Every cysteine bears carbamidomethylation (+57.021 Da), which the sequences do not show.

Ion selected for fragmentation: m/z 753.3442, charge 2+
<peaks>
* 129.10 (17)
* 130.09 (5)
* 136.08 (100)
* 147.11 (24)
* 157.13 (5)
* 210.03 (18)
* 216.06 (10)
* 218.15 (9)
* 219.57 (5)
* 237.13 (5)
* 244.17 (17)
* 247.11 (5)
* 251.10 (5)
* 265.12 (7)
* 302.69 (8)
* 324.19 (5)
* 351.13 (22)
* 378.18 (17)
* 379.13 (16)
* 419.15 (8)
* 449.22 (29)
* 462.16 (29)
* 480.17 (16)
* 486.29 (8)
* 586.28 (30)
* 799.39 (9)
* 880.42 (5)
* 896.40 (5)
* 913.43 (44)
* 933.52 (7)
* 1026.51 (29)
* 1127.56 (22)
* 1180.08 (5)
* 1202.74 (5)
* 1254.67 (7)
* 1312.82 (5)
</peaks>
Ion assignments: y1-18 = 129.10 | y1-17 = 130.09 | imm(Y) = 136.08 | y1 = 147.11 | b2 = 216.06 | y2 = 218.15 | internal VH = 237.13 | a3 = 351.13 | y3 = 378.18 | b3 = 379.13 | y4 = 449.22 | b4-18 = 462.16 | b4 = 480.17 | y5 = 586.28 | y7 = 799.39 | y8-17 = 896.40 | y8 = 913.43 | y9 = 1026.51 | y10 = 1127.56
Best hit: [Carbamyl]-GDYTLNNVHACAK
ID confidence: 0.90
Calculated monoisotopic mass: 1504.6729 Da; Precursor mass error: +0.6 ppm; Explained intensity: 78%; Cleavages seen: 10 of 12; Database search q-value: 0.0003; Species: Homo sapiens; Neutral mass: 1504.674 Da; Residues whose order the peaks leave open: G1-D2, N7-V8

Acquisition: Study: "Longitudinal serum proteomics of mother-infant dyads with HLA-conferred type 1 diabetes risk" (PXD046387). The sample material stems from Homo sapiens. The sample: material: serum; clinical group: HLA-conferred type 1 diabetes risk. Enzyme used for proteolysis: trypsin. Peptides were fragmented with HCD and the spectra were recorded on Q Exactive HF.